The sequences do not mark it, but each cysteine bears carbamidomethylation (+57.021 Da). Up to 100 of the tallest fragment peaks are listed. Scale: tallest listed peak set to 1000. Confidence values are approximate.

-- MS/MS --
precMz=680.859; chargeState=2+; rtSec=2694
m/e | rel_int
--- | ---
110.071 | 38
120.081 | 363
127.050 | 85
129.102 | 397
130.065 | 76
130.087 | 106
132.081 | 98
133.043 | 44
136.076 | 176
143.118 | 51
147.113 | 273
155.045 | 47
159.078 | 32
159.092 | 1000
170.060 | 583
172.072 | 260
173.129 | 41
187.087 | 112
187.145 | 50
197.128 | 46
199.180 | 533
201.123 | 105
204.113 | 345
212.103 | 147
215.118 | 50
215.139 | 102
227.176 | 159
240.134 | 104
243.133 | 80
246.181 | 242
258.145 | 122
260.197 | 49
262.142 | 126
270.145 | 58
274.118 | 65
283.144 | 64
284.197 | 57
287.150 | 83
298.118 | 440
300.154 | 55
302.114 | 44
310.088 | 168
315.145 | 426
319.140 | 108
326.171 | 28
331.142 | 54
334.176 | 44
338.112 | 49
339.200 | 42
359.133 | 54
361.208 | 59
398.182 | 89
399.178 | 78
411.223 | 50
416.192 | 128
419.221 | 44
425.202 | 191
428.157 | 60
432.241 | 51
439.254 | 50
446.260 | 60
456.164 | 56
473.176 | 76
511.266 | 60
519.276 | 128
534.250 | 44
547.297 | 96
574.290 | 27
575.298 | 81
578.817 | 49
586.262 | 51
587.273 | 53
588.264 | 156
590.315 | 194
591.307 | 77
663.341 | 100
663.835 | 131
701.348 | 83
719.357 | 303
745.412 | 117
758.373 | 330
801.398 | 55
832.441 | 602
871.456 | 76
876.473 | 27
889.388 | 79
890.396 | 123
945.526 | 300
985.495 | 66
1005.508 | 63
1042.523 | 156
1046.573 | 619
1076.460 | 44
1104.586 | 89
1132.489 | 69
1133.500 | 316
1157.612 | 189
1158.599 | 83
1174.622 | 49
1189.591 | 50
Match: WQTLIEASADVK - 99%
PTMs: none
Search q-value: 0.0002
Protein: Small ribosomal subunit protein eS1 (PSYICH_LOCUS12057, A0A9P0D2A2)
Protein positions: 120-131
Species: Psylliodes chrysocephalus
Measured neutral mass: 1359.703 Da
Order not shown by the fragments: none
Peaks accounted for: 129.102: y1-H2O; 130.087: y1-NH3; 147.113: y1; 159.092: Imm-W; 246.181: y2; 287.150: a2; 298.118: b2-NH3; 315.145: b2; 361.208: y3; 398.182: b3-H2O; 416.192: b3; 432.241: y4; 511.266: b4-H2O; 519.276: y5; 578.817: y11-H2O++; 590.315: y6; 701.348: y7-H2O; 719.357: y7; 832.441: y8; 945.526: y9; 1046.573: y10; 1157.612: y11-NH3; 1174.622: y11
Apparently also in the isolation window: IIGWGEEYTYK (2+, m/z 679.83): 227.176: b2; 284.197: b3; 411.223: y3; 574.290: y4; 889.388: y7; 1132.489: y9

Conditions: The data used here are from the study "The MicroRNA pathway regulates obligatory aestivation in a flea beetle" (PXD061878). organism=Psylliodes chrysocephalus. Sample conditions: material: whole body, adult females (pool of 4). The protease here was trypsin. MS/MS on Q Exactive, fragmentation by HCD.